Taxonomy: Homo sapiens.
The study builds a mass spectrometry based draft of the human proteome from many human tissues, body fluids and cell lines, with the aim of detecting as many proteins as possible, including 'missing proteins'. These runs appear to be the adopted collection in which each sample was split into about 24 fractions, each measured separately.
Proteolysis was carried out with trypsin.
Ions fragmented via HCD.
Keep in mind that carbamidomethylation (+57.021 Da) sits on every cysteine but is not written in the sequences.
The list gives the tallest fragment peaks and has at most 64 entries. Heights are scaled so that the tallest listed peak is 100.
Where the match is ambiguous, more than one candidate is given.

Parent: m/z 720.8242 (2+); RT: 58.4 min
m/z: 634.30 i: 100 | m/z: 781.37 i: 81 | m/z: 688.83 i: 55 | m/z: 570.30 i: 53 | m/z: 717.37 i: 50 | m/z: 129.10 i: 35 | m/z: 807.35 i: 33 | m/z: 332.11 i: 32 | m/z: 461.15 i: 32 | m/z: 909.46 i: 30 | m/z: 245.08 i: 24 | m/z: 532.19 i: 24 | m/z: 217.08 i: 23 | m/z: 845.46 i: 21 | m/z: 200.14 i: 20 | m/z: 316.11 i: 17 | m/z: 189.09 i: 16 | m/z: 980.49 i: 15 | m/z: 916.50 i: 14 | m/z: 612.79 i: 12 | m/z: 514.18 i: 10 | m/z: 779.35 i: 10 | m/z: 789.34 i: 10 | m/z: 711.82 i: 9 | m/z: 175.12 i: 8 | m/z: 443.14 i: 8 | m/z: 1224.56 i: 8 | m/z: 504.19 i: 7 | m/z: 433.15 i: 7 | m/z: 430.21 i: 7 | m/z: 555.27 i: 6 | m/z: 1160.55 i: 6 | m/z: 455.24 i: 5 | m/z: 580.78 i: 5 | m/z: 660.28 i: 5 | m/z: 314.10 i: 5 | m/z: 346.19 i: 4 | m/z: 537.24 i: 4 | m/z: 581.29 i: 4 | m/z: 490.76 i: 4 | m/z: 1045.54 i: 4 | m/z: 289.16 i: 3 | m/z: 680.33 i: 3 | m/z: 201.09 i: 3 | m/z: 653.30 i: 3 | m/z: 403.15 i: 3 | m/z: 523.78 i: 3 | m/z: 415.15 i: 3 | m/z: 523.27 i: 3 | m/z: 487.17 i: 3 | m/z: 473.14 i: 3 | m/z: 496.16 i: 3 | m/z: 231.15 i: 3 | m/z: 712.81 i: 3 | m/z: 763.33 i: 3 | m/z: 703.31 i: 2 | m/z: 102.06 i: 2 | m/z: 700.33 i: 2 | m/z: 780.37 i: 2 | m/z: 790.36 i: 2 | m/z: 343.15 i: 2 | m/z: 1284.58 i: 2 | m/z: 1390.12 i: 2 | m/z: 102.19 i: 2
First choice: SEDEAKFPTM[Oxidation]NR 99%
Mass error: -0.9 ppm; Bonds covered: 9 of 11; Organism: Homo sapiens; Measured neutral mass: 1439.634 Da
Fragment matches: y5 = 634.30, y6 = 781.37, p-64^2 = 688.83, y5-64 = 570.30, y6-64 = 717.37, b7 = 807.35, b3 = 332.11, b4 = 461.15, y7 = 909.46, int ED = 245.08, b5 = 532.19, b2 = 217.08, y7-64 = 845.46, int AK = 200.14, int DEA = 316.11, a2 = 189.09, y8 = 980.49, y8-64 = 916.50, y10^2 = 612.79, b5-18 = 514.18, a7 = 779.35, b7-18 = 789.34, p-18^2 = 711.82, y1 = 175.12, b4-18 = 443.14, y10 = 1224.56, a5 = 504.19, a4 = 433.15, y9^2 = 555.27, y10-64^2 = 580.78, b6 = 660.28, b3-18 = 314.10, y4 = 537.24, y8^2 = 490.76, y9-64 = 1045.54, y2 = 289.16, int EA = 201.09, y9-64^2 = 523.27, imm(E) = 102.06